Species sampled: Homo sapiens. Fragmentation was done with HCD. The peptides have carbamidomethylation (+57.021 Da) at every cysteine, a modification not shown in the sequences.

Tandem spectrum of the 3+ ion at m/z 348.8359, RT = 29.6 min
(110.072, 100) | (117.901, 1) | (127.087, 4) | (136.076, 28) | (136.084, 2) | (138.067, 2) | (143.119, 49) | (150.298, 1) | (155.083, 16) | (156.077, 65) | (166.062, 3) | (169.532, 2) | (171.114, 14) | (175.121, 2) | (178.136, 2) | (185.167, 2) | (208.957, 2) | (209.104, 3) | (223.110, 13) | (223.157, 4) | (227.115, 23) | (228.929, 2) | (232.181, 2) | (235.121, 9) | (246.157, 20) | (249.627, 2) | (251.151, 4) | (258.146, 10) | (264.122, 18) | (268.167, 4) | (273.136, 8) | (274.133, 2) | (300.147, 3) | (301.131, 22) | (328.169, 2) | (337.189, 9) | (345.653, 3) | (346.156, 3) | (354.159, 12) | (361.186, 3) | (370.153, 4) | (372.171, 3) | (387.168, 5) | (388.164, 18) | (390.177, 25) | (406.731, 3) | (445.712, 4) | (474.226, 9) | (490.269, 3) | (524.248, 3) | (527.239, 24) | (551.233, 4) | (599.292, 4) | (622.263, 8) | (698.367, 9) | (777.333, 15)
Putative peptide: PGLSYHYAH [near certain]
PTMs: none
Elemental formula: C49H65N13O13
Precursor error: +3.2 ppm
Matched intensity: 78%
Cleavages seen: 8 of 8
Residues whose order the peaks leave open: none
Explained peaks:
m/z 110.072: imm. H
m/z 127.087: a2
m/z 136.076: imm. Y
m/z 138.067: y1-H2O
m/z 143.119: GL-CO internal
m/z 155.083: b2
m/z 156.077: y1
m/z 171.114: GL internal
m/z 209.104: y2-H2O
m/z 227.115: y2
m/z 258.146: GLS internal
m/z 264.122: y4 2+
m/z 268.167: b3
m/z 273.136: YH-CO internal
m/z 301.131: YH internal
m/z 328.169: b6 2+
m/z 337.189: b4-H2O
m/z 345.653: y5 2+
m/z 370.153: SYH-H2O internal
m/z 372.171: y3-H2O
m/z 388.164: SYH internal
m/z 390.177: y3
m/z 445.712: y7 2+
m/z 474.226: y8 2+
m/z 527.239: y4
m/z 777.333: y6